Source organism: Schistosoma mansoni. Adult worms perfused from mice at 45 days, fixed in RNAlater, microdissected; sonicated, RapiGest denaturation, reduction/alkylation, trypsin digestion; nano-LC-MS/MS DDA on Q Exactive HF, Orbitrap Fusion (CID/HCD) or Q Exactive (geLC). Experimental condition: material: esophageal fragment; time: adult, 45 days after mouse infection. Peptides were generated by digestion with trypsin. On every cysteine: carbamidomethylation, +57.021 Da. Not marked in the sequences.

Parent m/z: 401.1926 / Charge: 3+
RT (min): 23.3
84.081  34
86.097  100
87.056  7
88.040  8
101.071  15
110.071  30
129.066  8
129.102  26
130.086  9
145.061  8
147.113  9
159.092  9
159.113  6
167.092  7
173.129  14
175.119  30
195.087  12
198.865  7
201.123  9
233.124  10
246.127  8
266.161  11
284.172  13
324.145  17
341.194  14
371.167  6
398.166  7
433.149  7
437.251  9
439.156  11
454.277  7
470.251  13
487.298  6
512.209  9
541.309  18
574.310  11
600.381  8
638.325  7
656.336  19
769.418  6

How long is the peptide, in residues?
The peptide is 11 residues long.

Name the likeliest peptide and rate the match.
SGQCLDSLGHK
Confidence: confident, 99%
Close rivals: nothing close

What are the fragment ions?
ion	m/z
y1	147.113
y2	284.172
y3	341.194
y4	454.277
y5	541.309
y6	656.336
y7	769.418
b2	145.061
b4	433.149
y1-H2O	129.102
y1-NH3	130.086
y2-H2O	266.161
y4-NH3	437.251
y6-H2O	638.325
internal GH-CO	167.092
internal SL-CO	173.129
internal GH	195.087
internal SL	201.123
imm K-NH3	84.081
imm L/I	86.097
imm D	88.040
imm Q	101.071
imm H	110.071

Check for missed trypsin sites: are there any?
No missed cleavages.

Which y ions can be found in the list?
y1, y2, y3, y4, y5, y6 and y7.

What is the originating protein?
Polypeptide N-acetylgalactosaminyltransferase (A0A5K4F6W6), residues 449 to 459.

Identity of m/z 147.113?
It is y1 at m/z 147.113: the last residue (K), charge 1+.